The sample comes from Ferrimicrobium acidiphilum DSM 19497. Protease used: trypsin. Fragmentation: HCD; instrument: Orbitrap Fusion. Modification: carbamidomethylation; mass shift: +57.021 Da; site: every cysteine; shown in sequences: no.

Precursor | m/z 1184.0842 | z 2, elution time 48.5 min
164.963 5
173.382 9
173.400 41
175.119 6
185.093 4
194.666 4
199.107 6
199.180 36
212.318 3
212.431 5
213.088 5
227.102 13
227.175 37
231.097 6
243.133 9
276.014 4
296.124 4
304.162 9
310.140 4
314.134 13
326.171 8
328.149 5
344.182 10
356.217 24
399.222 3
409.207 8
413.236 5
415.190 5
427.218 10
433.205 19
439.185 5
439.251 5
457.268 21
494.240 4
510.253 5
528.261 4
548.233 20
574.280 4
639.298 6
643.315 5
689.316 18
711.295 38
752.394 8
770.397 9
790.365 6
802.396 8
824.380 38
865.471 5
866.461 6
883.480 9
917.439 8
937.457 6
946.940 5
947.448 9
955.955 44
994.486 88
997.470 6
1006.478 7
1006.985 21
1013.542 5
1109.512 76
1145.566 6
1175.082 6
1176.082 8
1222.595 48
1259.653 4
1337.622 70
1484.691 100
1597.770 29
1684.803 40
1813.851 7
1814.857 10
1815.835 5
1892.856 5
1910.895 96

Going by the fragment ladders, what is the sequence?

With m/z 1184.0842 and charge 2+, the precursor has a neutral mass of 2366.154 Da.

Take water plus a proton (19.018) as the start and read the y series from the C-terminus:
y1 175.119: +156.101 = R
y2 304.162: +129.043 = E
y3 433.205: +129.043 = E
y4 548.233: +115.028 = D
y5 711.295: +163.062 = Y
y6 824.380: +113.085 = L/I
y7 937.457: +113.077 = L/I
y8 994.486: +57.029 = G
y9 1109.512: +115.026 = D
y10 1222.595: +113.083 = L/I
y11 1337.622: +115.027 = D
y12 1484.691: +147.069 = F
y13 1597.770: +113.079 = L/I
y14 1684.803: +87.033 = S
y15 1813.851: +129.048 = E
y16 1910.895: +97.044 = P
Remaining mass between the last y ion and MH+: 456.27 = an unresolved gap

In the b series, reading runs from the N-terminus and begins at a proton (1.007):
b2 227.175: +226.168 = a gap consistent with L/I + L/I
b3 356.217: +129.042 = E
b4 457.268: +101.051 = T
b 770.397: +313.129 = an unresolved gap
b 883.480: +113.083 = L/I
b 1145.566: +262.086 = a gap consistent with D + F, or M + M

What the steps support is (226.168 Da)ETPESLFDLDGLLYDEER; they leave the rest open. Leu and Ile weigh the same, so both are written L.

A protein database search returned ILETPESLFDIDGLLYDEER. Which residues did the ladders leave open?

IL accounts for the 226.168 gap (calc. 226.168).
Peptide mass: 2366.153 Da (calculated).

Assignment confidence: near certain, 99%
Peak identities:
175.119	y1 +R
304.162	y2 +E
433.205	y3 +E
548.233	y4 +D
711.295	y5 +Y
824.380	y6 +L
937.457	y7 +L
994.486	y8 +G
1109.512	y9 +D
1222.595	y10 +I
1337.622	y11 +D
1484.691	y12 +F
1597.770	y13 +L
1684.803	y14 +S
1813.851	y15 +E
1910.895	y16 +P
955.955	y16++
1006.478	y17++ +T
227.175	b2 +IL
356.217	b3 +E
457.268	b4 +T
770.397	b7 +PES
883.480	b8 +L
1145.566	b10 +FD
415.190	y3-H2O
946.940	y16-H2O++
947.448	y16-NH3++
997.470	y17-H2O++
439.251	b4-H2O
865.471	b8-H2O
199.180	a2
1175.082	prec-H2O++
199.107	internal-TP
213.088	internal-ET-H2O
227.102	internal-PE
231.097	internal-ET
243.133	internal-LE
296.124	internal-PES-H2O
310.140	internal-ETP-H2O
314.134	internal-PES
326.171	internal-LET-H2O
328.149	internal-ETP
344.182	internal-LET
399.222	internal-IDGL
427.218	internal-PESL
689.316	internal-PESLFD
1814.857	y15 isotope